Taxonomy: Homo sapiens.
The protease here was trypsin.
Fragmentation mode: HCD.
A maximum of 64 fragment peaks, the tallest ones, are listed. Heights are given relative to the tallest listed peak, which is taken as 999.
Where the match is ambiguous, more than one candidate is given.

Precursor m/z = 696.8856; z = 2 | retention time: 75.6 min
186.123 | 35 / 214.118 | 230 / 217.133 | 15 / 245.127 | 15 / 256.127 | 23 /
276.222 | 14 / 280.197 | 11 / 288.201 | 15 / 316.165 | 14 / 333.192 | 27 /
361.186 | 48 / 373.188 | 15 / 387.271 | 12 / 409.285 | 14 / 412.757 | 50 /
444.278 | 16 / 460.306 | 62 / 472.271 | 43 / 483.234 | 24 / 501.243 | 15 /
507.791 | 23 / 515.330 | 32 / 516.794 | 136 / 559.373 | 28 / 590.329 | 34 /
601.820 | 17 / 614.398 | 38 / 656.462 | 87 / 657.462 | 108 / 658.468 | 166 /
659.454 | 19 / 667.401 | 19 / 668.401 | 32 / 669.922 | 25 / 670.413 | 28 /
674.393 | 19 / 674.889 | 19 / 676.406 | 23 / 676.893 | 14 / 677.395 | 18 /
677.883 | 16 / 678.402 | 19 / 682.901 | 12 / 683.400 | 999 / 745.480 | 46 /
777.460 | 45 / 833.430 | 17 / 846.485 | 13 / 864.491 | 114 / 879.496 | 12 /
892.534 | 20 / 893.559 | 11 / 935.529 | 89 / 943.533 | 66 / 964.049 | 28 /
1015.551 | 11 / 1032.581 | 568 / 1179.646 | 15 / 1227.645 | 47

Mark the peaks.
288.201 [y2 +IR], 387.271 [y3 +V], 515.330 [y4 +Q], 614.398 [y5 +V], 777.460 [y6 +Y], 864.491 [y7 +S], 935.529 [y8 +A], 1032.581 [y9 +P], 516.794 [y9(2+)], 1179.646 [y10 +F], 590.329 [y10(2+)], 214.118 [b2 +(carb)-GL], 361.186 [b3 +F], 846.485 [y7-18], 1015.551 [y9-17], 507.791 [y9-18(2+)], 186.123 [a2], 333.192 [a3], 256.127 [PAS internal], 316.165 [FPA internal]

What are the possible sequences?
(carb)-GLFPASYVQVIR - very strong